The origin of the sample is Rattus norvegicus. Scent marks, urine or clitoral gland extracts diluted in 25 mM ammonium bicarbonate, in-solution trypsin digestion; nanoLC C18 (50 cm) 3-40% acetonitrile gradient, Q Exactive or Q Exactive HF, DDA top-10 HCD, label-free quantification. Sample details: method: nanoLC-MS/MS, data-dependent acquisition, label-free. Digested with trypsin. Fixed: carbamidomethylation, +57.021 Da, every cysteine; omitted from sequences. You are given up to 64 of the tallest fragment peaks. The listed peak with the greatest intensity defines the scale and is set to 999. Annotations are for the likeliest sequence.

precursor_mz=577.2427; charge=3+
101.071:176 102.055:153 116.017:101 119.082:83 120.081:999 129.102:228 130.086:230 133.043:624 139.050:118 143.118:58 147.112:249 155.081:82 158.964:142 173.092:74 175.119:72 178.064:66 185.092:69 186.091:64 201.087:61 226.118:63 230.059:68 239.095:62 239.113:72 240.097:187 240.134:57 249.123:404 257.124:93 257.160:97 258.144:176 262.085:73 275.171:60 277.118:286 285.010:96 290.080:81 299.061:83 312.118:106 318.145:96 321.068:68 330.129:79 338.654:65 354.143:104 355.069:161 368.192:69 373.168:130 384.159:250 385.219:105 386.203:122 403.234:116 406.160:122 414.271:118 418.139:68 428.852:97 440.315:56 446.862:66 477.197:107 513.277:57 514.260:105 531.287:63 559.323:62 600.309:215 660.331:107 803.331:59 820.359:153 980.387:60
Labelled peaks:
147.112 → y1 +K
275.171 → y2 +Q
403.234 → y3 +Q
531.287 → y4 +Q
660.331 → y5 +E
820.359 → y6 +C
980.387 → y7 +C
277.118 → b2 +FE
406.160 → b3 +E
477.197 → b4 +A
129.102 → y1-H2O
130.086 → y1-NH3
257.160 → y2-H2O
258.144 → y2-NH3
385.219 → y3-H2O
386.203 → y3-NH3
513.277 → y4-H2O
514.260 → y4-NH3
803.331 → y6-NH3
249.123 → a2
312.118 → internal EEA-H2O
330.129 → internal EEA
373.168 → internal EAAT
418.139 → internal CEQ
101.071 → imm Q
102.055 → imm E
120.081 → imm F
133.043 → imm C(cam)
ID: FEEAATTCCEQQQK - 99%
Mass error: -1.2 ppm
Species: Rattus norvegicus
Measured neutral mass: 1728.706 Da
Stretches of unproven order: F1-E2, A5-T7